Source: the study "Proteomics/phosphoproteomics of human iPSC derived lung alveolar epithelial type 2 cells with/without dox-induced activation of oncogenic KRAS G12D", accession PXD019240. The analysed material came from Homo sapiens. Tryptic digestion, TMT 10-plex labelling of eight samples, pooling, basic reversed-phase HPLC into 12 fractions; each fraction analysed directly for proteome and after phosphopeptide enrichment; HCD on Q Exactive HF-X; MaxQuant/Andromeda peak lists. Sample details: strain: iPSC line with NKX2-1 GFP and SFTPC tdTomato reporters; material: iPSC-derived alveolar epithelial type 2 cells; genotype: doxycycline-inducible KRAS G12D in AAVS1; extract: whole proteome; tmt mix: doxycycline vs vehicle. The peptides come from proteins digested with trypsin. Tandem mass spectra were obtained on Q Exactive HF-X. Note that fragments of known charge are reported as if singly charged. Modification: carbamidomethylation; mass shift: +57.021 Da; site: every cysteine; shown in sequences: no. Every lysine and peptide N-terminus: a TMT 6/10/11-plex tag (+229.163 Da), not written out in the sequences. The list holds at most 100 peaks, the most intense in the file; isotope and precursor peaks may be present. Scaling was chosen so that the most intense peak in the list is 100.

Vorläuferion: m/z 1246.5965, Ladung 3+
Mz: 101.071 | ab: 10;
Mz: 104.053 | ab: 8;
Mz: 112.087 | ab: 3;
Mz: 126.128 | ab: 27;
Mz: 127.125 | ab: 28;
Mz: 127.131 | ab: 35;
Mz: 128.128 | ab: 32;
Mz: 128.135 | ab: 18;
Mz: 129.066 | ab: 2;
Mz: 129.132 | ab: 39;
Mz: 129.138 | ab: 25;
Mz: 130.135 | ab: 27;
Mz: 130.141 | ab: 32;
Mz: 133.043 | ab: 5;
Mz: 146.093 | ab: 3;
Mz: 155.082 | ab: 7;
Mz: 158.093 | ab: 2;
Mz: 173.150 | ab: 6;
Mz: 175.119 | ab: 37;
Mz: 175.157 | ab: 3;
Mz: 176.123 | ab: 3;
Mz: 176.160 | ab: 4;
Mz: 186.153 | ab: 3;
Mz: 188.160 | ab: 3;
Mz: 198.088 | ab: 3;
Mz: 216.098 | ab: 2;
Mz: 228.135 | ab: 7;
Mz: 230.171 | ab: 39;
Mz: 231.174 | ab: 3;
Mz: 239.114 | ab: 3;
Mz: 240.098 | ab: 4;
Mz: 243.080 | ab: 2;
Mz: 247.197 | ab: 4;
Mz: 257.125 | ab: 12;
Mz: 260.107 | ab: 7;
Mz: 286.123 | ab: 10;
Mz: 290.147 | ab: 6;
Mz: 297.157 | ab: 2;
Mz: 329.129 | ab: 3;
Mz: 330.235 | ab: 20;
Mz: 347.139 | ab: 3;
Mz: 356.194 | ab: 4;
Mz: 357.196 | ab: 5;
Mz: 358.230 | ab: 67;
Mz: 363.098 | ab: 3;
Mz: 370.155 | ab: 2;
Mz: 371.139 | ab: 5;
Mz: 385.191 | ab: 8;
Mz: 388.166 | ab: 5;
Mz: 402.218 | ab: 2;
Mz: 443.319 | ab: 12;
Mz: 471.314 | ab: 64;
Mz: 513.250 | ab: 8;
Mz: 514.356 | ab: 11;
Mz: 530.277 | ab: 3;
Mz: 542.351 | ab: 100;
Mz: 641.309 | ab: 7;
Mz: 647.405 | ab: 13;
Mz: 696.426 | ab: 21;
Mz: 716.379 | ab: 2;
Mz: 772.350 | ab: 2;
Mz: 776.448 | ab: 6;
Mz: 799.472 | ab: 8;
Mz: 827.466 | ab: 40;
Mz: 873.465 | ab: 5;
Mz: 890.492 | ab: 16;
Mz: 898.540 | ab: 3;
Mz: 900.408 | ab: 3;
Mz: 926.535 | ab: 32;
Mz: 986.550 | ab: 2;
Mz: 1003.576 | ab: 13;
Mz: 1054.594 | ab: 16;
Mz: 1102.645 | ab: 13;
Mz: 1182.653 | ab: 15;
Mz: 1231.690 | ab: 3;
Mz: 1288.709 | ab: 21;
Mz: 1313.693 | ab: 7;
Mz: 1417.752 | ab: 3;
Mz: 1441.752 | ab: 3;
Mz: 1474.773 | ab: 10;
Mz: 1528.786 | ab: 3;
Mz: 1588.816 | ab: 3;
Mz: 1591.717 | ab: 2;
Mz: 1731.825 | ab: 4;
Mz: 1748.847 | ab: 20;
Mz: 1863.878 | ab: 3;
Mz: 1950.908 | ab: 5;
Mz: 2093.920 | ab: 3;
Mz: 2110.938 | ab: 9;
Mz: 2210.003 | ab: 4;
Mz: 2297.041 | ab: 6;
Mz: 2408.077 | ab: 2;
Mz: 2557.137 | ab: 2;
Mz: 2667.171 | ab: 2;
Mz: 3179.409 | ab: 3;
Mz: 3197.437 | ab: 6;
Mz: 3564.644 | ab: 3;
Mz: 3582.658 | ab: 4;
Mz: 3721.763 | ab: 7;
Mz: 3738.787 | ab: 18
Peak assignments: 542.351 b3+, 358.230 b1+, 471.314 b2+, 827.466 b6+, 230.171 intact tag, 129.132 reporter, 175.119 y1+, 127.131 reporter, 130.141 reporter, 926.535 b7+, 128.128 reporter, 127.125 reporter, 126.128 reporter, 130.135 reporter, 129.138 reporter, 1288.709 y9+, 696.426 b5+, 330.235 a1+, 1748.847 y13+, 128.135 reporter, 1054.594 b8+, 890.492 y5+, 1182.653 b9+, 1102.645 y7+, 647.405 y3+, 1003.576 y6+, 443.319 a2+, 257.125 QQ internal, 514.356 a3+, 286.123 PGM internal, 101.071 imm Q, 1474.773 y11+, 2110.938 y16+, 513.250 PGMVQ internal, 104.053 imm M, 799.472 a6+, 385.191 PGMV internal, 260.107 QM internal, 155.082 PG internal, 641.309 PGMVQQ internal, 228.135 VQ internal, 1313.693 b10+, 2297.041 y18+, 776.448 y4+, 290.147 y2+, 1950.908 y15+, 873.465 y5-NH3+, 133.043 imm C(cam), 388.166 QQM internal, 1731.825 y13-NH3+, 2210.003 y17+, 356.194 VQQ internal, 1863.878 y14+, 1588.816 y12+, 1417.752 y10+, 3179.409 y26-NH3+, 363.098 CSD internal, 231.174 intact tag iso1, 329.129 MQS-H2O internal, 2093.920 y16-NH3+, 112.087 imm R-NH3, 1231.690 y8+, 898.540 a7+, 1441.752 b11+, 347.139 MQS internal, 176.123 y1+ iso1, 1528.786 b12+, 198.088 QS-H2O internal, 2408.077 y19-NH3+, 986.550 y6-NH3+, 216.098 QS internal, 2667.171 y21-NH3+, 716.379 NEKD internal, 158.093 y1-NH3+
Putative IDs: {"QLAPGMVQQMQSVCSDCNGEGEVINEKDR": "99%"}
Modified residues: only the fixed ones; Bond coverage: 27 of 28; From protein: DnaJ homolog subfamily A member 2 (DNAJA2, O60884); Neutral mass: 3736.768 Da